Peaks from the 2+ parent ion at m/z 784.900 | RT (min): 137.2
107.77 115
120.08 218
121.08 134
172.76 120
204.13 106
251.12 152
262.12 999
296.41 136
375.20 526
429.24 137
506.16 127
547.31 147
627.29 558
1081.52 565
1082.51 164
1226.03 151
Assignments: 627.29 y5; 1081.52 y9; 262.12 b2; 375.20 b3; 120.08 immonium F
Peptide: FNLLPTQQPPHNY - fairly confident, 90%
Modifications: none; Theoretical neutral mass: 1567.7783 Da; Matched intensity: 66%; Backbone bonds with an ion: 4 of 12; Species: Physcomitrium patens; Neutral mass: 1567.785 Da

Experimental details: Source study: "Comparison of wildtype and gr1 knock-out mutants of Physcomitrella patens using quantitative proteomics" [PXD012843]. Sample source (organism): Physcomitrium patens. Sample details: material: protonema; treatment: high light; time: 1 h; mixed genotypes: wild type background (plastid roGFP2 sensor line) and gr1 knockout. The digesting enzyme was trypsin. Precursors were fragmented using HCD; instrument: Q Exactive.